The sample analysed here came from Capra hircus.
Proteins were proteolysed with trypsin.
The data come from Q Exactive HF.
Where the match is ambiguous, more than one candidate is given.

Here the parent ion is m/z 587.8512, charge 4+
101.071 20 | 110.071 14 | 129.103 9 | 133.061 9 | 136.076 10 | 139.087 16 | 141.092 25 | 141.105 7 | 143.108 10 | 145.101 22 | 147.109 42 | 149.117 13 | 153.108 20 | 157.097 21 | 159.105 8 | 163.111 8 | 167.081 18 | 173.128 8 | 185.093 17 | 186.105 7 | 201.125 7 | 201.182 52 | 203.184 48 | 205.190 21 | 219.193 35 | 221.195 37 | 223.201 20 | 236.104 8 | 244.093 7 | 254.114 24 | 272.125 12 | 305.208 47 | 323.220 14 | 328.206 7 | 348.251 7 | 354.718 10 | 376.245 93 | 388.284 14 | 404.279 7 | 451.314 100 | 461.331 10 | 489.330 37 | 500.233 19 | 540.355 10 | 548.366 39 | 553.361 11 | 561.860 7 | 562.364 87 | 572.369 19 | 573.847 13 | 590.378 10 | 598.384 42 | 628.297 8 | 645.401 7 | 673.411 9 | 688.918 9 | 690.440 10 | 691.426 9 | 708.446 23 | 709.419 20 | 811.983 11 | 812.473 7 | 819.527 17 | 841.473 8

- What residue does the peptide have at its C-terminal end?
  Lysine (K)

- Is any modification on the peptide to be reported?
  Yes. Reportable: an iTRAQ 8-plex tag on the N-terminus, an iTRAQ 8-plex tag on K5 and an iTRAQ 8-plex tag on K13.

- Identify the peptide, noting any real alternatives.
  [iTRAQ8plex]-ALTTK[iTRAQ8plex]PSSLDQFK[iTRAQ8plex] (99%)

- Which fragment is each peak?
  101.071 → Imm-Q
254.114 → internal PSS-H2O
272.125 → internal PSS
348.251 → a1
376.245 → b1
451.314 → y1
461.331 → a2
489.330 → b2
500.233 → internal PSSLD
553.361 → b5-H2O^2
562.364 → b5^2
572.369 → b3-H2O
590.378 → b3
598.384 → y2
645.401 → b7-H2O^2
673.411 → b4-H2O
688.918 → b8-H2O^2
691.426 → b4
709.419 → y3-NH3
811.983 → b10^2
841.473 → y4

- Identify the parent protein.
  Engulfment and cell motility 1 (ELMO1, A0A452FGG1), residues 491 to 503 (other genes whose proteins hold it: 2).

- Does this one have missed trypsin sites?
  No site was missed.

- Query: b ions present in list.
  b1, b2, b3, b4, b5 and b10.

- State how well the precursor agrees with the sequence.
  Expected m/z 587.8543; deviation -5.2 ppm.